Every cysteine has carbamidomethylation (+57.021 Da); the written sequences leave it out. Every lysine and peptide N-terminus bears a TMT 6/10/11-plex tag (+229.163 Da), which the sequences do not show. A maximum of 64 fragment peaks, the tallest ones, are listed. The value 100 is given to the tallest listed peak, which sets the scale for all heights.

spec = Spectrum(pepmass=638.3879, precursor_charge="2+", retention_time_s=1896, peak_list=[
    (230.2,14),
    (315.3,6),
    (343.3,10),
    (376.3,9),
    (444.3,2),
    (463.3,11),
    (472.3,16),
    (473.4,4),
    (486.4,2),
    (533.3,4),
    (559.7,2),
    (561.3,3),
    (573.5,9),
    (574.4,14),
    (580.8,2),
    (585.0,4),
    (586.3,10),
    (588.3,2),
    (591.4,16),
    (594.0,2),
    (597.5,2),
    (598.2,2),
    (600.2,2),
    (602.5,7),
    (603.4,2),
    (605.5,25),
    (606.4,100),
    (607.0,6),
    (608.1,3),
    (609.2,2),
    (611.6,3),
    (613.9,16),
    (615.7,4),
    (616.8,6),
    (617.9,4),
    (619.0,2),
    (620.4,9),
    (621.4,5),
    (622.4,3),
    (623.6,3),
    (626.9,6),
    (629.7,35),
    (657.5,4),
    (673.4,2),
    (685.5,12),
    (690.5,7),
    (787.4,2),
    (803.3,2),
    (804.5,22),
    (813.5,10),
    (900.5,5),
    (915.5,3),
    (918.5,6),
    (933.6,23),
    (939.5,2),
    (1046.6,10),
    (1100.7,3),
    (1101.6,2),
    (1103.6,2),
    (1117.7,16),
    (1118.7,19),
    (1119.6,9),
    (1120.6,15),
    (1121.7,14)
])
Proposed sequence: IENVQSK (0.99)
PTMs: only the fixed ones | Monoisotopic mass: 1274.7600 Da | Share of listed intensity explained: 40% | Cleavages seen: 6 of 6 | Source protein: Protein furry homolog-like (FRYL, O94915) | Taxon: Homo sapiens | Measured neutral mass: 1274.761 Da
Peak identities: a1+ at 315.3; b1+ at 343.3; y1+ at 376.3; a2+ at 444.3; y2+ at 463.3; b2+ at 472.3; b2+ isotope at 473.4; y3-H2O+ at 573.5; y3-NH3+ at 574.4; b3+ at 586.3; y3+ at 591.4; prec-H2O++ at 629.7; a4+ at 657.5; y4-NH3+ at 673.4; b4+ at 685.5; y4+ at 690.5; y5-NH3+ at 787.4; y5+ at 804.5; b5+ at 813.5; b6+ at 900.5; y6-H2O+ at 915.5; y6+ at 933.6

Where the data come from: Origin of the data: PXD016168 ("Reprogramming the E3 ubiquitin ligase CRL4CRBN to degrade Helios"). Organism(s): Homo sapiens. Sample details: run type: fraction series; strain: Jurkat; material: cells; health: T-cell acute lymphoblastic leukemia cell line; time: 4 hours; tmt channels: vehicle (DMSO) x3, ALV1 1 µM, ALV2 1 µM; fraction: 10. enzyme=trypsin. Fragment spectra were generated by CID and measured on Orbitrap Fusion Lumos. Fragment m/z values are accurate only to about 0.5.